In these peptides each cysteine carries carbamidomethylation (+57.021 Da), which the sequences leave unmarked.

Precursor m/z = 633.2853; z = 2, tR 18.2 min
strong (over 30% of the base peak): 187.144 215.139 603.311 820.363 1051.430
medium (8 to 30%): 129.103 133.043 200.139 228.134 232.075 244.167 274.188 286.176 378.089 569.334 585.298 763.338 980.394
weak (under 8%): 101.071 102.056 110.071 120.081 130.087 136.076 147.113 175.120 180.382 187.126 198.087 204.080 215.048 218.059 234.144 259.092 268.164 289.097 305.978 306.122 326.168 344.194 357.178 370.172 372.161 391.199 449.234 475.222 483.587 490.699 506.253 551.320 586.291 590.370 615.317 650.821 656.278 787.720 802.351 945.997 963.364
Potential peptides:
#1 TLACGCPGSQSK: 99%
Precursor mass error: +1.6 ppm
Explained intensity: 76%
Bond coverage: 9 of 11
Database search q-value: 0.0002
From protein: Iron-sulfur binding protein (CD630_21690, Q185V8)
Protein's organism: Clostridioides difficile
Observed mass: 1264.556 Da
Peak labels:
| m/z | ion |
|---|---|
| 101.07 | Q immonium |
| 129.10 | y_1-H2O |
| 130.09 | y_1-NH3 |
| 133.04 | C(cam) immonium |
| 147.11 | y_1 |
| 187.14 | a_2 |
| 204.08 | internal AC-CO |
| 215.14 | b_2 |
| 218.06 | internal CG |
| 232.08 | internal AC |
| 234.14 | y_2 |
| 268.16 | b_3-H2O |
| 286.18 | b_3 |
| 289.10 | internal ACG |
| 344.19 | y_3-H2O |
| 370.17 | internal PGSQ |
| 378.09 | internal CGC |
| 449.23 | y_4 |
| 490.70 | y_9(2+) |
| 506.25 | y_5 |
| 585.30 | y_6-H2O |
| 603.31 | y_6 |
| 763.34 | y_7 |
| 802.35 | y_8-H2O |
| 820.36 | y_8 |
| 963.36 | y_9-NH3 |
| 980.39 | y_9 |
| 1051.43 | y_10 |

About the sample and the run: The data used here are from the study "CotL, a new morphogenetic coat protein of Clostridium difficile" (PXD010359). The biological source of the sample is Clostridioides difficile 630. Experimental condition: strain: 630; material: spores; extract: total spore proteins, urea 8 M. Protein digestion was performed with trypsin. Instrument = Q Exactive HF; fragmentation = HCD.